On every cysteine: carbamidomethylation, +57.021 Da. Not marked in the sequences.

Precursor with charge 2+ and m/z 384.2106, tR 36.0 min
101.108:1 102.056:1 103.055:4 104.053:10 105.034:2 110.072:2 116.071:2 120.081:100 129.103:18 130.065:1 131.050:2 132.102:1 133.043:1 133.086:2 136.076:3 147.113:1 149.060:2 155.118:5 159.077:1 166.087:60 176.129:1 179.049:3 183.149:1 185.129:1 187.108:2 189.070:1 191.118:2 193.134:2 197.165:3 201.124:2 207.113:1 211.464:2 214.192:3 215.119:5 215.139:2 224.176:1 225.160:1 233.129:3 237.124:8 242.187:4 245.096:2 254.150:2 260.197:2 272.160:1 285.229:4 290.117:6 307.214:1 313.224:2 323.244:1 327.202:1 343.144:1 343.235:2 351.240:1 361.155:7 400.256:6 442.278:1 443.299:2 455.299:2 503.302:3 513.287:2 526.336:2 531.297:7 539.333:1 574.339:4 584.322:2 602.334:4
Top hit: KLTGMAF, high
PTMs: none; Calculated mass: 766.4047 Da; Bond coverage: 5 of 6; Cleavage: one end was not made by the enzyme
Ion assignments:
101.108	a1
104.053	imm(M)
120.081	imm(F)
159.077	int. TG
166.087	y1
189.070	int. GM
214.192	a2
215.139	int. LT
224.176	b2-H2O
225.160	b2-NH3
237.124	y2
242.187	b2
254.150	int. LTG-H2O
272.160	int. LTG
290.117	int. TGM
343.235	b3
361.155	int. TGMA
400.256	b4
503.302	a5
513.287	b5-H2O
531.297	b5
574.339	a6
584.322	b6-H2O
602.334	b6

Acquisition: Sample from Macrostomum lignano. Experimental condition: strain: DV1; material: tail tissue; extract: deglycosylated. The protease here was Lys-N. Fragmentation was carried out by HCD, with Q Exactive as the instrument.